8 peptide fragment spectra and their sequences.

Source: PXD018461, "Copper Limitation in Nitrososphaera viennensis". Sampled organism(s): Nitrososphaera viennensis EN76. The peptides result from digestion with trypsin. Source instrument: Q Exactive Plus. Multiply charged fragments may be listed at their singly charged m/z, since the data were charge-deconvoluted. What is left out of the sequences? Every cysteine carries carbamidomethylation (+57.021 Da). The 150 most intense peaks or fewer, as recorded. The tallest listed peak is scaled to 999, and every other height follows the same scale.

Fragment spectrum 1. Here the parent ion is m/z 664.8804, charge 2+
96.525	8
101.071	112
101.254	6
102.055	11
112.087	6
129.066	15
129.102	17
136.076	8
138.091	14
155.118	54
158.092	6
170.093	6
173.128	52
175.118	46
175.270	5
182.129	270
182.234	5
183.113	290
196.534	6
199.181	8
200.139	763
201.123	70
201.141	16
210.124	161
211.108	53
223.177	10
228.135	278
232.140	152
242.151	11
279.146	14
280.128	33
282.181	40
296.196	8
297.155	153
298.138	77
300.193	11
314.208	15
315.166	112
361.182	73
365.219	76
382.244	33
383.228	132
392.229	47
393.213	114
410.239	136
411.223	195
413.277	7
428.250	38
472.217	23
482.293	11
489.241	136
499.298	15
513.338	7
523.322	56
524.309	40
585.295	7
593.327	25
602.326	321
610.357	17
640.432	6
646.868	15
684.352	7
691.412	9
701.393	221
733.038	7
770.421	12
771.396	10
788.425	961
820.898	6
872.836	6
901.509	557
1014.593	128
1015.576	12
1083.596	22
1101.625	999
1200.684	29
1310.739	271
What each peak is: y(1) = 175.118, y(2) = 232.140, y(3) = 361.182, y(4) = 489.241, y(5) = 602.326, y(6) = 701.393, y(7) = 788.425, y(8) = 901.509, y(9) = 1014.593, y(10) = 1101.625, y(11) = 1200.684, b(2) = 228.135, b(3) = 315.166, b(4) = 428.250, y(1)-NH3 = 158.092, y(4)-NH3 = 472.217, y(5)-NH3 = 585.295, y(7)-H2O = 770.421, y(7)-NH3 = 771.396, b(2)-H2O = 210.124, b(2)-NH3 = 211.108, b(3)-H2O = 297.155, b(3)-NH3 = 298.138, b(4)-H2O = 410.239, b(4)-NH3 = 411.223, b(5)-H2O = 523.322, b(5)-NH3 = 524.309, b(6)-H2O = 610.357, a(1) = 101.071, a(2) = 200.139, internal SL-CO = 173.128, internal SL-H2O = 183.113, internal SL = 201.123, internal LQ = 242.151, internal VSL-H2O = 282.181, internal SLL-H2O = 296.196, internal VSL = 300.193, internal SLL = 314.208, internal VSLL = 413.277, imm E = 102.055, imm R-NH3 = 112.087, a(2)+i = 201.141
Leading candidate: QVSLLSVLQEGR (almost certain)
Chemical formula: C57H101N17O19 | Theoretical neutral mass: 1327.7460 Da | Error: +0.2 ppm | Intensity explained: 83% | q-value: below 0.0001

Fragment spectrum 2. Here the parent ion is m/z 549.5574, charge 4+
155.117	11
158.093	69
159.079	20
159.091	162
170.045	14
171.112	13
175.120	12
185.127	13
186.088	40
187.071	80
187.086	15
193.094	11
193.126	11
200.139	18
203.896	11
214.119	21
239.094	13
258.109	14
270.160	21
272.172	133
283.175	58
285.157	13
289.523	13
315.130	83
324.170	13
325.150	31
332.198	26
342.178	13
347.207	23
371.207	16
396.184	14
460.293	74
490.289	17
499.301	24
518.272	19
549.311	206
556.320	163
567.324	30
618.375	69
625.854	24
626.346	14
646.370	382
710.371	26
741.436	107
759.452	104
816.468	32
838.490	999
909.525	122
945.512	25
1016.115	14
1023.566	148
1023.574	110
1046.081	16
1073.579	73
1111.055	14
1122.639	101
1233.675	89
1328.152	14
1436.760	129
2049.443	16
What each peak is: y(1) = 175.120, y(2) = 272.172, y(4) = 499.301, y(5) = 556.320, y(7) = 741.436, y(8) = 838.490, y(9) = 909.525, y(10) = 1023.566, y(11) = 1122.639, y(12)^2 = 625.854, y(14) = 1436.760, b(3) = 347.207, b(4) = 460.293, b(5) = 646.370, b(6) = 759.452, b(7) = 816.468, b(8) = 945.512, b(9) = 1073.579, y(1)-NH3 = 158.093, y(12)-NH3 = 1233.675, y(14)-NH3^2 = 710.371, a(5) = 618.375, internal LG = 171.112, internal AL = 185.127, internal NA = 186.088, internal GE = 187.071, internal VN = 214.119, internal EQ = 258.109, internal PGK = 283.175, internal VNA = 285.157, internal GEQ = 315.130, internal FAL = 332.198, internal QVN = 342.178, internal ALW = 371.207, internal FALW = 518.272, internal PGKGQV = 567.324, imm W = 159.091
Leading candidate: KFALWLGEQVNAPGKGQVPR (almost certain)
Chemical formula: C101H159N29O26 | Theoretical neutral mass: 2194.2011 Da | Error: -0.3 ppm | Intensity explained: 85% | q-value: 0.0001

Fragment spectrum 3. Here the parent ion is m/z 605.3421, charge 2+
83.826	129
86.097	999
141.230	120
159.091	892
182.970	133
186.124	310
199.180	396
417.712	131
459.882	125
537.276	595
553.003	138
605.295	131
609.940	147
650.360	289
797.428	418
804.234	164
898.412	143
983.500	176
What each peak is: y(5) = 537.276, y(6) = 650.360, y(7) = 797.428, y(8) = 983.500, a(2) = 199.180, imm L/I = 86.097, imm W = 159.091
Leading candidate: LLWFLFAGSR (highly likely)
Chemical formula: C61H88N14O12 | Theoretical neutral mass: 1208.6706 Da | Error: -0.8 ppm | Intensity explained: 69% | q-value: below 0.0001

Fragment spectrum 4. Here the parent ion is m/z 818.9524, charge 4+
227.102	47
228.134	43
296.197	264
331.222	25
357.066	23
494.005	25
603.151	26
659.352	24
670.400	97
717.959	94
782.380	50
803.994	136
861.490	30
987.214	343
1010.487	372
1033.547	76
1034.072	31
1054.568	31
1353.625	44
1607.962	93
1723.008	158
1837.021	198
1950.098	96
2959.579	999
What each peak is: y(2) = 331.222, y(5) = 670.400, y(12)^2 = 717.959, y(14)^2 = 803.994, y(15)^2 = 861.490, y(16) = 1837.021, y(17) = 1950.098, y(26) = 2959.579, y(26)^3 = 987.214, b(28)^3 = 1033.547, b(3)-H2O = 296.197, internal PE = 227.102, internal VQ = 228.134
Leading candidate: ISIPEAERQALDIDDGDLVQVIVIPIERR (highly likely)
Chemical formula: C143H242N40O47 | Theoretical neutral mass: 3271.7776 Da | Error: +0.9 ppm | Intensity explained: 74% | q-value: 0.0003

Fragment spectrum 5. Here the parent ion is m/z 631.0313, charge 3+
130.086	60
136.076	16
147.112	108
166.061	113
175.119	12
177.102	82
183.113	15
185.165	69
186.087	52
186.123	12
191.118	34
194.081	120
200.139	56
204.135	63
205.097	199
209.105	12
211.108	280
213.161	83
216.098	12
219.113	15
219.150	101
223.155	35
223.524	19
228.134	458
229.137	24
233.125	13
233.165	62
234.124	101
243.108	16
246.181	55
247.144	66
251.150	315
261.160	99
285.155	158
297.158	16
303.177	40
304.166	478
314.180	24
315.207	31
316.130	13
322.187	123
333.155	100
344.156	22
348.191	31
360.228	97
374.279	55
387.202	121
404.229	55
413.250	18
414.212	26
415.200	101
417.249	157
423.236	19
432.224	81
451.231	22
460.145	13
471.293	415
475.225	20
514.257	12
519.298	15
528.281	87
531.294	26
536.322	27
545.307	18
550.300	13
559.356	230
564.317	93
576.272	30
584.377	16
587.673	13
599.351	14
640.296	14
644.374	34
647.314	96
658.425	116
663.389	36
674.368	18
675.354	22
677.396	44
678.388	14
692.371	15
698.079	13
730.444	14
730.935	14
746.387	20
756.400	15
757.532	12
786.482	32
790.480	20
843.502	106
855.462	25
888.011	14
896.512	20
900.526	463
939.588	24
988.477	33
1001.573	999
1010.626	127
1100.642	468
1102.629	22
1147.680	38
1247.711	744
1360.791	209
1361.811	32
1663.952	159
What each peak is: y(1) = 147.112, y(2) = 246.181, y(3) = 374.279, y(5) = 559.356, y(6) = 658.425, y(7) = 786.482, y(8) = 843.502, y(9) = 900.526, y(10) = 1001.573, y(11) = 1100.642, y(12) = 1247.711, y(13) = 1360.791, y(16) = 1663.952, y(17)^2 = 896.512, b(2) = 228.134, b(3) = 285.155, b(4) = 432.224, b(5) = 531.294, b(6) = 644.374, y(1)-NH3 = 130.086, b(2)-NH3 = 211.108, b(4)-H2O = 414.212, b(4)-NH3 = 415.200, a(2) = 200.139, a(4) = 404.229, internal GF-CO = 177.102, internal VI-CO = 185.165, internal QG = 186.087, internal GF = 205.097, internal VI = 213.161, internal TGG = 216.098, internal FV-CO = 219.150, internal IF-CO = 233.165, internal GGQ = 243.108, internal FV = 247.144, internal IF = 261.160, internal GFV = 304.166, internal GQK = 314.180, internal QGF = 333.155, internal TGGQ = 344.156, internal FVT = 348.191, internal FVI = 360.228, internal VGQK = 413.250, internal GFVI = 417.249, b(2)+i = 229.137
Leading candidate: VQGFVIFVTGGQVGQKVK (almost certain)
Chemical formula: C88H143N23O23 | Theoretical neutral mass: 1890.0727 Da | Error: -0.3 ppm | Intensity explained: 71% | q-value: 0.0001

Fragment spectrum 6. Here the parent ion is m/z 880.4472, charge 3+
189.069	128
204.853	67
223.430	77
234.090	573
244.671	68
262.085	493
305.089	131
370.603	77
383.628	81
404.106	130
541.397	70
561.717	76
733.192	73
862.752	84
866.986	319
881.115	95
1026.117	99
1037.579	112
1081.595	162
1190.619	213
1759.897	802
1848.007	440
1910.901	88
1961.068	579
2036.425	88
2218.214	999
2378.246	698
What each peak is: y(14)^2 = 866.986, y(15) = 1848.007, y(16) = 1961.068, y(17)^2 = 1037.579, y(19) = 2218.214, y(20) = 2378.246, b(2) = 262.085, b(3)-H2O = 404.106, a(2) = 234.090, internal CGS = 305.089
Leading candidate: CTCGSLLDIQYSKKPSRDLIER (highly likely)
Chemical formula: C111H187N33O37S2 | Theoretical neutral mass: 2638.3207 Da | Error: -0.4 ppm | Intensity explained: 66% | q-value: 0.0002

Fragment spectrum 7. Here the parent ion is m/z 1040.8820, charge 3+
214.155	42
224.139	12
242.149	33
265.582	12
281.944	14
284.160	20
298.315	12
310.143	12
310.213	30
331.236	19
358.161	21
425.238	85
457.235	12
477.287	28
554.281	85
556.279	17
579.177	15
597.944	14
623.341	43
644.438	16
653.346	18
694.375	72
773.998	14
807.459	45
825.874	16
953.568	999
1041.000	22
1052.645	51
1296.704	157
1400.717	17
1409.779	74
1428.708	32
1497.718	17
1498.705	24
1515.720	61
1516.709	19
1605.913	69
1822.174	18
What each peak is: y(3) = 331.236, y(6) = 644.438, y(9) = 953.568, y(9)^2 = 477.287, y(10) = 1052.645, y(12) = 1296.704, y(13) = 1409.779, y(15) = 1605.913, b(2) = 242.149, b(5) = 556.279, b(12) = 1428.708, b(13) = 1515.720, b(2)-H2O = 224.139, b(13)-H2O = 1497.718, b(13)-NH3 = 1498.705, a(2) = 214.155, internal SPV = 284.160, internal PVI = 310.213, internal IDE = 358.161, internal PVID = 425.238, internal PVIDE = 554.281, internal PPDTLV = 623.341
Leading candidate: QIQDAKVDCWLASPVIDEVPPDTLVAIK (highly likely)
Chemical formula: C140H226N34O44S | Theoretical neutral mass: 3119.6213 Da | Error: +0.9 ppm | Intensity explained: 85% | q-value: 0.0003

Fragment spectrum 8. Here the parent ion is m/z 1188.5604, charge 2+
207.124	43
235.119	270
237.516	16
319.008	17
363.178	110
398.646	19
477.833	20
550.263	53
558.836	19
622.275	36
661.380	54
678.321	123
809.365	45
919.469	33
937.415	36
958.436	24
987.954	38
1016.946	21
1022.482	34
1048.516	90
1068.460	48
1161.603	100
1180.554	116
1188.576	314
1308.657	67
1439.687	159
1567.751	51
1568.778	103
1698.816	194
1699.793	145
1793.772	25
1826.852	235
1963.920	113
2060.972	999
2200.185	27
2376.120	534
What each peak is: y(5) = 661.380, y(7) = 919.469, y(8) = 1048.516, y(9) = 1161.603, y(10) = 1308.657, y(11) = 1439.687, y(12) = 1567.751, y(13) = 1698.816, y(14) = 1826.852, y(15) = 1963.920, y(16) = 2060.972, b(5) = 550.263, b(6) = 678.321, b(7) = 809.365, b(8) = 937.415, b(9) = 1068.460, y(16)-NH3^2 = 1022.482, parent = 2376.120, internal PH-CO = 207.124, internal PH = 235.119, internal PHQ = 363.178, internal PHQMQ = 622.275
Leading candidate: ISDPHQMQMFLEEENRMLK (almost certain)
Chemical formula: C101H162N28O32S3 | Theoretical neutral mass: 2375.1072 Da | Error: -0.4 ppm | Intensity explained: 79% | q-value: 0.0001